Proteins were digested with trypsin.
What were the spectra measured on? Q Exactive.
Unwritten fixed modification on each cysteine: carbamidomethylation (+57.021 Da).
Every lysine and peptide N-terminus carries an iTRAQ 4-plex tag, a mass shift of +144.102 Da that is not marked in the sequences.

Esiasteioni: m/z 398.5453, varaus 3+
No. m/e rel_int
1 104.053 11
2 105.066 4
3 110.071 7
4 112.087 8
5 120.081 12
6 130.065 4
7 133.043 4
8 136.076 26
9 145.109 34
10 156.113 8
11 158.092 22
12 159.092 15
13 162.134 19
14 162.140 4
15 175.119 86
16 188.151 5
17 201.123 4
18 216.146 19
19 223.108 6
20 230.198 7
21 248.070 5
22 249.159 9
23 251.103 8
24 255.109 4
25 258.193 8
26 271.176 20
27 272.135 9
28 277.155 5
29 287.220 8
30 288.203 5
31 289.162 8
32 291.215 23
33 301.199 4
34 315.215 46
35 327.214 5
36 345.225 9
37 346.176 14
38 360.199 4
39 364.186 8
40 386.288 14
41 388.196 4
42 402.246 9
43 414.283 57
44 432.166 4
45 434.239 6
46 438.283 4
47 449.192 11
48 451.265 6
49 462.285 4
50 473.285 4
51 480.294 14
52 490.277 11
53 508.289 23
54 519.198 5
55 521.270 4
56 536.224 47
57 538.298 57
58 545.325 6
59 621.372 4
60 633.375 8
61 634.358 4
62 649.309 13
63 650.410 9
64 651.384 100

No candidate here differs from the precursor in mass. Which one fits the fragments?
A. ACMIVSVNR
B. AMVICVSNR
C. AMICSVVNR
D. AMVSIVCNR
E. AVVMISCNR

AVVMISCNR, listed as E. Compare the matched b and y ions: 3 for A, 3 for B, 3 for C, 4 for D and 9 for E.

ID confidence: 0.99
Fragment ions: Imm-M = 104.053 | Imm-R-17 = 112.087 | Imm-C(cam) = 133.043 | cleaved tag = 145.109 | y1-17 = 158.092 | y1 = 175.119 | a1 = 188.151 | b1 = 216.146 | y2-17 = 272.135 | a2 = 287.220 | y2 = 289.162 | b2 = 315.215 | a3 = 386.288 | b3 = 414.283 | y3-17 = 432.166 | y3 = 449.192 | y4-17 = 519.198 | y4 = 536.224 | b4 = 545.325 | y5 = 649.309